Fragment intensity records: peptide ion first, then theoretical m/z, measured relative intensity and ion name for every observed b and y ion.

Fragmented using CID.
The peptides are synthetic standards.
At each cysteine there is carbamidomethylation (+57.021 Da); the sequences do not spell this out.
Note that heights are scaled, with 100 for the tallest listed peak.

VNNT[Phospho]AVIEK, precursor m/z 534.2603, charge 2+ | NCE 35
214.119/11 [b_2]
244.658/2 [y_4++]
276.155/13 [y_2]
328.162/2 [b_3]
389.239/46 [y_3]
427.705/3 [y_7++]
484.726/100 [y_8++]
488.308/14 [y_4]
509.176/3 [b_4]
559.345/16 [y_5]
580.213/3 [b_5]
679.281/9 [b_6]
740.359/4 [y_6]
792.365/4 [b_7]
854.402/24 [y_7]
921.408/5 [b_8]
968.445/5 [y_8]

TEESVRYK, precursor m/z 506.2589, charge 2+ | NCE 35
147.113/3 [y_1]
231.098/43 [b_2]
310.176/9 [y_2]
326.692/2 [y_5++]
360.140/10 [b_3]
391.214/64 [y_6++]
433.206/7 [b_7++]
447.172/20 [b_4]
455.735/30 [y_7++]
466.277/24 [y_3]
546.241/3 [b_5]
565.346/14 [y_4]
652.378/45 [y_5]
702.342/16 [b_6]
781.420/100 [y_6]
865.405/17 [b_7]
910.463/2 [y_7]

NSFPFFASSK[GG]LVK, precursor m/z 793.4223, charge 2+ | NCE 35
246.181/1 [y_2]
349.151/23 [b_3]
359.265/3 [y_3]
423.756/3 [y_7++]
446.203/2 [b_4]
570.824/3 [y_9++]
593.272/2 [b_5]
601.403/5 [y_4]
614.293/2 [b_10++]
619.351/69 [y_10++]
670.835/1 [b_11++]
688.435/9 [y_5]
692.885/64 [y_11++]
720.370/3 [b_12++]
736.401/15 [y_12++]
740.340/6 [b_6]
775.467/46 [y_6]
811.377/2 [b_7]
846.504/24 [y_7]
898.409/2 [b_8]
985.441/1 [b_9]
993.573/20 [y_8]
1140.641/10 [y_9]
1227.579/3 [b_10]
1237.694/100 [y_10]
1340.663/2 [b_11]
1384.762/2 [y_11]
1439.732/7 [b_12]

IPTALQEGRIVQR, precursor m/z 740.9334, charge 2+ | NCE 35
303.178/16 [y_2]
312.192/9 [b_3]
364.730/12 [y_6++]
383.229/41 [b_4]
402.246/19 [y_3]
429.251/3 [y_7++]
483.772/12 [b_9++]
493.281/9 [y_8++]
496.313/19 [b_5]
515.330/47 [y_4]
540.314/12 [b_10++]
549.823/16 [y_9++]
585.341/50 [y_10++]
589.848/9 [b_11++]
624.372/22 [b_6]
635.865/53 [y_11++]
653.878/25 [b_12++]
671.431/6 [y_5]
684.391/100 [y_12++]
728.453/91 [y_6]
753.414/19 [b_7]
810.436/6 [b_8]
857.495/9 [y_7]
966.537/31 [b_9]
985.554/9 [y_8]
1079.621/16 [b_10]
1098.638/3 [y_9]
1178.689/41 [b_11]
1306.748/84 [b_12]

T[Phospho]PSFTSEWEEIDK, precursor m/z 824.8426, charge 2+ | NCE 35
262.140/20 [y_2]
279.074/17 [b_2]
366.106/12 [b_3]
375.224/26 [y_3]
410.198/3 [y_6++]
504.266/35 [y_4]
513.174/5 [b_4]
518.235/10 [y_8++]
568.759/40 [y_9++]
614.222/24 [b_5]
633.309/30 [y_5]
642.293/17 [y_10++]
685.809/32 [y_11++]
701.254/15 [b_6]
734.336/62 [y_12++]
819.388/5 [y_6]
830.297/6 [b_7]
948.431/20 [y_7]
1016.376/2 [b_8]
1035.463/79 [y_8]
1136.511/100 [y_9]
1145.419/3 [b_9]
1274.461/2 [b_10]
1283.579/45 [y_10]
1370.611/28 [y_11]
1467.664/11 [y_12]
1502.572/8 [b_12]

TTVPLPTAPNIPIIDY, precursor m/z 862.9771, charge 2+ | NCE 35
297.108/4 [y_2]
410.192/6 [y_3]
512.308/21 [b_5]
523.276/2 [y_4]
609.361/1 [b_6]
620.329/56 [y_5]
710.408/18 [b_7]
733.413/2 [y_6]
781.445/60 [b_8]
944.509/100 [y_8]
992.541/2 [b_10]
1015.546/18 [y_9]
1105.625/62 [b_11]
1116.594/1 [y_10]
1213.646/33 [y_11]
1315.762/14 [b_13]
1423.783/5 [y_13]
1428.846/10 [b_14]
1543.873/1 [b_15]

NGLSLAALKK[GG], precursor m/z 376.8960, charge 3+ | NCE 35
172.072/10 [b_2]
195.129/2 [y_2++]
251.671/4 [y_3++]
261.156/10 [y_1]
285.156/35 [b_3]
287.190/12 [y_4++]
322.708/17 [y_5++]
379.250/1 [y_6++]
389.251/9 [y_2]
422.766/100 [y_7++]
434.766/1 [b_9++]
479.308/44 [y_8++]
485.272/3 [b_5]
502.335/14 [y_3]
507.819/63 [y_9++]
556.309/5 [b_6]
573.372/22 [y_4]
627.346/2 [b_7]
644.409/24 [y_5]
757.493/1 [y_6]

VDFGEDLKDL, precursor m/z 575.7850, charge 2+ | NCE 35
215.103/25 [b_2]
247.129/19 [y_2]
302.171/1 [y_5++]
362.171/9 [b_3]
375.224/36 [y_3]
395.203/2 [y_7++]
419.193/5 [b_4]
452.724/8 [b_8++]
468.737/81 [y_8++]
488.308/28 [y_4]
510.238/52 [b_9++]
526.251/14 [y_9++]
548.235/42 [b_5]
603.335/31 [y_5]
663.262/18 [b_6]
732.377/17 [y_6]
776.346/41 [b_7]
789.399/54 [y_7]
904.441/42 [b_8]
936.467/100 [y_8]
1019.468/39 [b_9]
1051.494/11 [y_9]

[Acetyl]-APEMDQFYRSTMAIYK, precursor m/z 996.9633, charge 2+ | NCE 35
310.176/16 [y_2]
340.150/2 [b_3]
423.260/8 [y_3]
471.191/1 [b_4]
494.297/9 [y_4]
590.758/25 [b_9++]
625.338/8 [y_5]
634.274/2 [b_10++]
640.329/2 [y_10++]
684.798/7 [b_11++]
704.358/54 [y_11++]
714.276/1 [b_6]
726.385/9 [y_6]
750.318/2 [b_12++]
761.872/3 [y_12++]
785.837/12 [b_13++]
813.417/7 [y_7]
827.392/25 [y_13++]
842.379/1 [b_14++]
861.345/14 [b_7]
923.911/4 [b_15++]
940.440/100 [y_15++]
969.519/11 [y_8]
1024.408/3 [b_8]
1132.582/10 [y_9]
1180.509/13 [b_9]
1267.541/9 [b_10]
1279.650/9 [y_10]
1368.589/13 [b_11]
1407.709/5 [y_11]
1499.629/15 [b_12]
1522.736/4 [y_12]
1570.667/43 [b_13]
1653.776/2 [y_13]
1683.750/64 [b_14]
1846.814/15 [b_15]

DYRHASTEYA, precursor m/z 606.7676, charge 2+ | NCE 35
253.118/14 [y_2]
322.151/1 [b_5++]
365.667/2 [b_6++]
382.161/1 [y_3]
389.672/8 [y_7++]
416.191/4 [b_7++]
435.199/5 [b_3]
467.723/3 [y_8++]
480.712/100 [b_8++]
483.209/4 [y_4]
549.254/43 [y_9++]
562.244/93 [b_9++]
570.241/8 [y_5]
572.258/11 [b_4]
643.295/21 [b_5]
730.327/12 [b_6]
778.337/5 [y_7]
831.374/8 [b_7]
934.438/2 [y_8]
960.417/37 [b_8]

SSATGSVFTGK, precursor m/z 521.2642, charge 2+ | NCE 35
175.071/11 [b_2]
204.134/8 [y_2]
246.108/6 [b_3]
305.182/18 [y_3]
347.156/33 [b_4]
348.190/3 [y_7++]
398.714/1 [y_8++]
404.178/6 [b_5]
434.232/40 [y_9++]
452.250/29 [y_4]
477.748/5 [y_10++]
491.210/5 [b_6]
551.319/15 [y_5]
590.278/10 [b_7]
638.351/25 [y_6]
695.372/100 [y_7]
737.346/7 [b_8]
796.420/71 [y_8]
838.394/9 [b_9]
867.457/57 [y_9]
895.416/2 [b_10]

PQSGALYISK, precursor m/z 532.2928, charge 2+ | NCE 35
226.119/24 [b_2]
234.145/9 [y_2]
313.151/7 [b_3]
347.229/6 [y_3]
441.209/2 [b_5]
483.766/2 [y_9++]
510.292/9 [y_4]
554.293/3 [b_6]
623.376/6 [y_5]
694.413/3 [y_6]
717.357/6 [b_7]
751.435/15 [y_7]
830.441/6 [b_8]
838.467/100 [y_8]
917.473/3 [b_9]
966.525/10 [y_9]

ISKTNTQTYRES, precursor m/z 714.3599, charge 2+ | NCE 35
329.218/5 [b_3]
391.194/15 [y_3]
392.185/2 [y_6++]
430.266/6 [b_4]
544.309/9 [b_5]
550.254/2 [y_9++]
554.257/17 [y_4]
597.317/19 [b_10++]
614.302/100 [y_10++]
645.357/11 [b_6]
655.305/39 [y_5]
657.818/68 [y_11++]
661.839/33 [b_11++]
773.415/14 [b_7]
783.363/23 [y_6]
874.463/6 [b_8]
884.411/24 [y_7]
998.454/32 [y_8]
1037.526/9 [b_9]
1099.501/67 [y_9]
1193.627/2 [b_10]
1227.596/5 [y_10]

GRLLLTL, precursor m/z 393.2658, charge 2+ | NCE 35
132.102/27 [y_1]
214.130/2 [b_2]
233.150/50 [y_2]
327.719/25 [b_6++]
346.234/16 [y_3]
364.755/9 [y_6++]
440.298/23 [b_4]
553.382/59 [b_5]
572.402/7 [y_5]
654.430/100 [b_6]